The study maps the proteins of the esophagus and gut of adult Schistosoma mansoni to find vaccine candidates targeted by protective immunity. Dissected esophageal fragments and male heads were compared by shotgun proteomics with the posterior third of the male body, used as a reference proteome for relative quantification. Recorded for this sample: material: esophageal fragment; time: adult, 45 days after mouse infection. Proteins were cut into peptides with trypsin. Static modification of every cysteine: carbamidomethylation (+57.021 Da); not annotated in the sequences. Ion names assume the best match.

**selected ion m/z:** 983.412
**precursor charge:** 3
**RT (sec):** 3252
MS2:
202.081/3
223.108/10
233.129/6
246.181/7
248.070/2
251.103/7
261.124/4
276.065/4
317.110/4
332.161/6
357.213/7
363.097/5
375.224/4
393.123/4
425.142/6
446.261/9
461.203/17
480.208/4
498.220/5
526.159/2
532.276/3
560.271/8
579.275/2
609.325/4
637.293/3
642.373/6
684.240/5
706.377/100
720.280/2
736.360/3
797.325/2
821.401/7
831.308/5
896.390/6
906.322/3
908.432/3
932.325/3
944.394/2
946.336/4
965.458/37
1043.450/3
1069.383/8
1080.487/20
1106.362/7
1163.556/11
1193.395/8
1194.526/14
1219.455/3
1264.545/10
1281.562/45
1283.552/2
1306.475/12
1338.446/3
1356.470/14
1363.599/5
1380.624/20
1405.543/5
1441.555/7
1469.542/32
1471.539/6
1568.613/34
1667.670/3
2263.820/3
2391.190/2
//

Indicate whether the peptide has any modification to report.
None.

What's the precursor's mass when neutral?
(m/z − 1.00728) × 3 = 2947.214 Da.

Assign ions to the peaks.
- 246.181: y2 +VK
- 375.224: y3 +E
- 446.261: y4 +A
- 609.325: y5 +Y
- 706.377: y6 +P
- 821.401: y7 +D
- 908.432: y8 +S
- 965.458: y9 +G
- 1080.487: y10 +D
- 1194.526: y11 +N
- 1281.562: y12 +S
- 1380.624: y13 +V
- 251.103: b2 +YS
- 526.159: b4 +CD
- 932.325: b7 +FCV
- 1069.383: b8 +H
- 1356.470: b11 +GDD
- 1469.542: b12 +L
- 1568.613: b13 +V
- 1667.670: b14 +V
- 357.213: y3-H2O
- 1264.545: y12-NH3
- 1363.599: y13-NH3
- 393.123: b3-H2O
- 1338.446: b11-H2O
- 223.108: a2
- 1441.555: a12
- 202.081: SN internal
- 233.129: PY-CO internal
- 248.070: SC internal
- 261.124: PY internal
- 276.065: CD internal
- 317.110: SND internal
- 332.161: PYA internal
- 363.097: SCD internal
- 425.142: HGDD internal
- 461.203: PYAE internal
- 560.271: PYAEV internal

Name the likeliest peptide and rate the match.
YSCDFCVHGDDLVVSNDGSDPYAEVK (high)

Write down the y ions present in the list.
y2, y3, y4, y5, y6, y7, y8, y9, y10, y11, y12 and y13.

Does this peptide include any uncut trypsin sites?
No.

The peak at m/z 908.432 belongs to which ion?
m/z 908.432 corresponds to y8, i.e. the last 8 residues (SDPYAEVK), charge 1+.

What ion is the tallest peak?
Identity of m/z 706.377: y6 - the last 6 residues (PYAEVK), charge 1+.